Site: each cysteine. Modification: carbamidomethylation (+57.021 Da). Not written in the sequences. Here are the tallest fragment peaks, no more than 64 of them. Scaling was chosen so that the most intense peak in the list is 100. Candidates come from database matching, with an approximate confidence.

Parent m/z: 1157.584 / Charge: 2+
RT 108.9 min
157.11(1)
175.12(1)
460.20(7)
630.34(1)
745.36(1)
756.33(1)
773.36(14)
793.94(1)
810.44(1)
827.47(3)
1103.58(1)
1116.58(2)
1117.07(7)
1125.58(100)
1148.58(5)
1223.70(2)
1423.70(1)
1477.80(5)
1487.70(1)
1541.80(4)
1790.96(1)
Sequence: RGMDVVDM[Oxidation]GNPLSVPVGGATLGR
Match probability: 0.60
Could also be: none
Neutral mass: 2313.153 Da
Ion assignments: y1 175.12; y9 827.47; y13 1223.70; y16 1541.80; b4 460.20; b7 773.36; b14 1487.70; y1-H2O 157.11; y9-NH3 810.44; y16-CH4SO 1477.80; y19-CH4SO 1790.96; b7-NH3 756.33; b14-CH4SO 1423.70; a7 745.36; parent-CH4SO^2 1125.58; parent-H2O^2 1148.58

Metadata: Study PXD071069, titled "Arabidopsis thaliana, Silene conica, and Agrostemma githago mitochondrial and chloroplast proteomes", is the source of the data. Recorded for this sample: organism: Arabidopsis thaliana; strain: Col-0; material: purified chloroplasts from rosette leaves; time: about 9 weeks after sowing; medium: potting mix, short day (10 h light); extract: PreOmics iST lysis, S-trap tryptic digest. Peptides were produced with trypsin as the protease. Instrument used: Q Exactive HF. Fragmentation used: HCD.